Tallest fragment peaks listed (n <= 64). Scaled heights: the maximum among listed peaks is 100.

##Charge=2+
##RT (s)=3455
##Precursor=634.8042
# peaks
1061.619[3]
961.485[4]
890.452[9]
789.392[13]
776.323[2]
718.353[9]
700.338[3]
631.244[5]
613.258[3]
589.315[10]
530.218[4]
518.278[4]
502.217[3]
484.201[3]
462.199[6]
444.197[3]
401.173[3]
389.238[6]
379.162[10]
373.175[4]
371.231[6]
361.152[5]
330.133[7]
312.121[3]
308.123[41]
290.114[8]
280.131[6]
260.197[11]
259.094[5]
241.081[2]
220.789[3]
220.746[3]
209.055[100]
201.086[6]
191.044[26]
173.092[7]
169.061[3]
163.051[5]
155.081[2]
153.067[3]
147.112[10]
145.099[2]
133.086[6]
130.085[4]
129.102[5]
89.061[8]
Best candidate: EGVATAEAEEIK, carrying a sodium ion in place of a proton (+21.982 Da) at an undetermined site
Match probability: 90%
Competing matches: none found
Precursor neutral mass: 1267.594 Da
Peak annotations: 209.055 -> b2 | 308.123 -> b3 | 191.044 -> b2-H2O | 789.392 -> y7 | 260.197 -> y2 | 589.315 -> y5 | 379.162 -> b4 | 147.112 -> y1 | 890.452 -> y8 | 718.353 -> y6 | 290.114 -> b3-H2O | 173.092 -> internal AT | 462.199 -> b5-H2O | 280.131 -> a3 | 201.086 -> internal AE | 371.231 -> y3-H2O | 389.238 -> y3 | 361.152 -> b4-H2O | 129.102 -> y1-H2O | 259.094 -> internal EE | 961.485 -> y9 | 518.278 -> y4 | 130.085 -> y1-NH3 | 700.338 -> y6-H2O | 241.081 -> internal EE-H2O | 155.081 -> internal AT-H2O

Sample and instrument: The study's record names Streptococcus pneumoniae TIGR4 and Streptococcus pneumoniae D39. Peptides were produced with trypsin as the protease. Mass spectrometer Q Exactive HF, fragmentation HCD.